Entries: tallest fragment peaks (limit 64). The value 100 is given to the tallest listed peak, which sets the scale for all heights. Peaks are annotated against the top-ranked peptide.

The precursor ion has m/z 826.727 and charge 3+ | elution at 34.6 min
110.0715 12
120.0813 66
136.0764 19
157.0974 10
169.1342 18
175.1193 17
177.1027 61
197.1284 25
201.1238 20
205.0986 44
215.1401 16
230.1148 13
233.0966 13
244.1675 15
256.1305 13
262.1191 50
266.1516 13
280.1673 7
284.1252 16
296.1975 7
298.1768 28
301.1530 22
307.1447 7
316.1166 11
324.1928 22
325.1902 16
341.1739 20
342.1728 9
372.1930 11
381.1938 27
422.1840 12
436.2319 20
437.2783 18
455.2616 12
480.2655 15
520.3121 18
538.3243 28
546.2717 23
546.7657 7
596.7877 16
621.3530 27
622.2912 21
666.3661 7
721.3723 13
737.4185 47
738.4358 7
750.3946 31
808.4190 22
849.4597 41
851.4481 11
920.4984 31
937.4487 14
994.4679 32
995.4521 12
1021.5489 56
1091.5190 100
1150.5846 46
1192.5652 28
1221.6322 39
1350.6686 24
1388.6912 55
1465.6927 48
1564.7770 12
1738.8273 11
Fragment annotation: 120.0813 -> F immonium | 177.1027 -> a2 | 1021.5489 -> y8 | 262.1191 -> b3 | 1465.6927 -> y12 | 1150.5846 -> y9 | 205.0986 -> b2 | 849.4597 -> y6 | 1221.6322 -> y10 | 920.4984 -> y7 | 750.3946 -> y5 | 621.3530 -> y4 | 1350.6686 -> y11 | 436.2319 -> y3 | 201.1238 -> internal VT | 175.1193 -> y1 | 233.0966 -> internal TM | 1564.7770 -> y13 | 316.1166 -> internal DEA | 1738.8273 -> y15
Candidates, best first: {"GFGFVTMSSVDEAETAVEK(cam)FNR": 0.85, "GFGFVTMSSVDEAETAVE(cam)KFNR": 0.05}
The fragments leave the site open.
PTMs: carbamidomethylation on K19
Calculated monoisotopic mass: 2477.1533 Da
Explained intensity: 44%
Cleavages seen: 15 of 21
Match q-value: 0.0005
Observed mass: 2477.159 Da

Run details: Digestion: trypsin. The instrument in this experiment was Orbitrap Fusion Lumos; ions were fragmented by HCD.